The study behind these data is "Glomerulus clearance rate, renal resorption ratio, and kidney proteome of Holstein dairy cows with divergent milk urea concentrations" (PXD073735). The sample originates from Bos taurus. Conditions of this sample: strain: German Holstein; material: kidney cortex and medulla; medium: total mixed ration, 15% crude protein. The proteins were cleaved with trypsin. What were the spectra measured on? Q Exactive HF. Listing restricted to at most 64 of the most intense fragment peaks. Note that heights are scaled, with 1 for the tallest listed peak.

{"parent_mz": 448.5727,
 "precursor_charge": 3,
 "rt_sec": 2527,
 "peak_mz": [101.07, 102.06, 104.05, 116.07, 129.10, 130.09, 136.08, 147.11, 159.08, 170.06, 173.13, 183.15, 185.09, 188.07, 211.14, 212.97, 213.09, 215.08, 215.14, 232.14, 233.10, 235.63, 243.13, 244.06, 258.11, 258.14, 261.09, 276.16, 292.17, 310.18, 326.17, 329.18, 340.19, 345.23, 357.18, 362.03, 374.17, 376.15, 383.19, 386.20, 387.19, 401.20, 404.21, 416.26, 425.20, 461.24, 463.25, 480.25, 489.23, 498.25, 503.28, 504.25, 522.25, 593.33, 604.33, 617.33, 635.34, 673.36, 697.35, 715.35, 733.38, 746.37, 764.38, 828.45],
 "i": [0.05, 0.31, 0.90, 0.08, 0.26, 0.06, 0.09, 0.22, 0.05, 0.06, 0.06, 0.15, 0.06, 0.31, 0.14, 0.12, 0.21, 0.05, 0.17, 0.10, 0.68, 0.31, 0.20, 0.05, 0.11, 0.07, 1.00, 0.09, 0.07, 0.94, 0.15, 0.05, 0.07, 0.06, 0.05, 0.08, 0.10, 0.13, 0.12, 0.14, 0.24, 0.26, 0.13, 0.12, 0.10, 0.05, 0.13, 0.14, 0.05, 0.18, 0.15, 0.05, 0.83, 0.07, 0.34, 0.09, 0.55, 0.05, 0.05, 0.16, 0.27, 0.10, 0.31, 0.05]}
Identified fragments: 147.11 [y(1) +K] | 276.16 [y(2) +E] | 404.21 [y(3) +Q] | 503.28 [y(4) +V] | 604.33 [y(5) +T] | 733.38 [y(6) +E] | 243.13 [b(2) +IE] | 401.20 [b(4) +GT] | 498.25 [b(5) +P] | 129.10 [y(1)-H2O] | 130.09 [y(1)-NH3] | 258.14 [y(2)-H2O] | 386.20 [y(3)-H2O] | 387.19 [y(3)-NH3] | 828.45 [y(7)-H2O] | 463.25 [y(8)-H2O++] | 383.19 [b(4)-H2O] | 480.25 [b(5)-H2O] | 593.33 [b(6)-H2O] | 215.14 [a(2)] | 329.18 [internal-TVQ] | 340.19 [internal-PLE] | 357.18 [internal-VQE] | 101.07 [imm(Q)] | 102.06 [imm(E)]
Proposed sequence: IEGTPLETVQEK
Reliability: 99%
Other possibilities: none close
PTMs: none
Elemental formula: C58H98N14O22
Protein's organism: Bos taurus